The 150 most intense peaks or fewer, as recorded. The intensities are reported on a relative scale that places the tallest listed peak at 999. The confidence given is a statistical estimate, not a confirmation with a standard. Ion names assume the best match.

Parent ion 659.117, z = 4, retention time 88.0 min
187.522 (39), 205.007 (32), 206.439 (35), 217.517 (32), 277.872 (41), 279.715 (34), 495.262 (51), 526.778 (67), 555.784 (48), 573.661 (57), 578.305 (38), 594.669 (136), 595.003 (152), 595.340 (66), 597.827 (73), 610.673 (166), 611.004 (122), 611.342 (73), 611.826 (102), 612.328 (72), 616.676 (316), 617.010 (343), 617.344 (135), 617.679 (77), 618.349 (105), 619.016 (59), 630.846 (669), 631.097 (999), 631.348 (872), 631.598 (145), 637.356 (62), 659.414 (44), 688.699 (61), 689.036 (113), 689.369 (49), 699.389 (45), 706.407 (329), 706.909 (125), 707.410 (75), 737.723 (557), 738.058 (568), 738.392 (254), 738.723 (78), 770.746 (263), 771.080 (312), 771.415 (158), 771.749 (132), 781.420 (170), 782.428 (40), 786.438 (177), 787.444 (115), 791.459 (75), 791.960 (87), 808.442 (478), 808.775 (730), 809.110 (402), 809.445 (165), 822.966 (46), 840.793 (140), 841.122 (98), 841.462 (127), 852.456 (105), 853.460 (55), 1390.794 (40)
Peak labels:
m/z 781.420: y7
m/z 852.456: y8
m/z 495.262: y9++
m/z 706.407: y13++
m/z 791.459: y15++
m/z 573.661: y16+++
m/z 616.676: y17+++
m/z 688.699: y19+++
m/z 737.723: y20+++
m/z 770.746: y21+++
m/z 808.442: y22+++
m/z 840.793: y23+++
m/z 630.846: y23++++
m/z 786.438: b7
m/z 526.778: b9++
m/z 611.826: b11++
m/z 822.966: b15++
m/z 594.669: b16+++
m/z 699.389: b20+++
m/z 595.003: b16+++ M+1
m/z 595.340: b16+++ M+2
m/z 612.328: b11++ M+1
m/z 617.010: y17+++ M+1
m/z 617.344: y17+++ M+2
m/z 617.679: y17+++ M+3
m/z 631.097: y23++++ M+1
m/z 631.348: y23++++ M+2
m/z 631.598: y23++++ M+3
m/z 689.036: y19+++ M+1
m/z 689.369: y19+++ M+2
m/z 706.909: y13++ M+1
m/z 707.410: y13++ M+2
m/z 738.058: y20+++ M+1
m/z 738.392: y20+++ M+2
m/z 738.723: y20+++ M+3
m/z 771.080: y21+++ M+1
m/z 771.415: y21+++ M+2
m/z 771.749: y21+++ M+3
m/z 782.428: y7 M+1
m/z 787.444: b7 M+1
m/z 791.960: y15++ M+1
m/z 808.775: y22+++ M+1
m/z 809.110: y22+++ M+2
m/z 809.445: y22+++ M+3
m/z 841.122: y23+++ M+1
m/z 841.462: y23+++ M+2
m/z 853.460: y8 M+1
Ranked matches:
* LPLVFTDEHGLPLVLHAGSVLSYR (prob. 99%)
Modified residues: none
Elemental formula: C123H193N31O33
Explained intensity: 91%
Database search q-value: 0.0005
Neutral mass: 2632.439 Da

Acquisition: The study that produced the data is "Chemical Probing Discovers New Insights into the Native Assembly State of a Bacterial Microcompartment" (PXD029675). Species sampled: Salmonella enterica subsp. enterica serovar Typhimurium str. LT2. Recorded for this sample: strain: LT2; treatment: DSSO cross-linker. Proteins were proteolysed with trypsin. Fragmentation: CID; instrument: Orbitrap Fusion Lumos.